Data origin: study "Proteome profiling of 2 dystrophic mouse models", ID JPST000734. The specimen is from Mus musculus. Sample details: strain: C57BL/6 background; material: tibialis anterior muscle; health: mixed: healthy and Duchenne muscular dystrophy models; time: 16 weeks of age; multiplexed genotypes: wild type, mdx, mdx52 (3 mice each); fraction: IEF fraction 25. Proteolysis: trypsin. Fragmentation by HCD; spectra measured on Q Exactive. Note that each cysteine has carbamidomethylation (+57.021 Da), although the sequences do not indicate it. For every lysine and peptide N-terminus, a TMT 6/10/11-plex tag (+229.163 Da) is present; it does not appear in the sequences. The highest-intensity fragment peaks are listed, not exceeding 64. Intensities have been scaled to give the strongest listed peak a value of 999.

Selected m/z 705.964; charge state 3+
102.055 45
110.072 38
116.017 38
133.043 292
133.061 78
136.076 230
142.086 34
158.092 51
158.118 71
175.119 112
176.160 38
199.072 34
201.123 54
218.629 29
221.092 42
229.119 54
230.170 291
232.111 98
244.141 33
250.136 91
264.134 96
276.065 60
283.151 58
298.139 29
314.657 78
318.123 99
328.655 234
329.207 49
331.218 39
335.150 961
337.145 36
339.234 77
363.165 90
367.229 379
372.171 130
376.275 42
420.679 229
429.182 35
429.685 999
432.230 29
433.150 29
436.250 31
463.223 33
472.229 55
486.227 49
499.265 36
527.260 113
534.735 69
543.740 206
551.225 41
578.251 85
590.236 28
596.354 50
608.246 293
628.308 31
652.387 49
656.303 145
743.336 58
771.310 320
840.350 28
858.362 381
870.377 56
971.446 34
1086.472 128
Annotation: 175.12 y1 +R, 335.15 y2 +C, 551.23 y4 +TD, 608.25 y5 +G, 771.31 y6 +Y, 870.38 y7 +V, 367.23 b1 +H, 527.26 b2 +C, 264.13 b2^2, 656.30 b3 +E, 328.66 b3^2, 743.34 b4 +S, 372.17 b4^2, 858.36 b5 +D, 429.69 b5^2, 971.45 b6 +L, 486.23 b6^2, 1086.47 b7 +D, 543.74 b7^2, 158.09 y1-NH3, 318.12 y2-NH3, 433.15 y3-NH3, 590.24 y5-H2O, 363.17 b4-H2O^2, 840.35 b5-H2O, 420.68 b5-H2O^2, 534.74 b7-H2O^2, 339.23 a1, 499.27 a2, 628.31 a3, 201.12 internal DL-CO, 221.09 internal YG, 229.12 internal DL, 276.07 internal DC, 102.06 imm. E, 110.07 imm. H, 133.04 imm. C(cam), 136.08 imm. Y, 230.17 cleaved tag
Best candidate: HCESDLDCVYGTDCR
Certainty: 0.99
Modified residues: only the fixed ones | Molecular formula: C81[13C]4H131N24[15N]O32S3 | Cleavages seen: 13 of 14 | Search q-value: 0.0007 | Organism: Mus musculus | Residues whose order the peaks leave open: T12-D13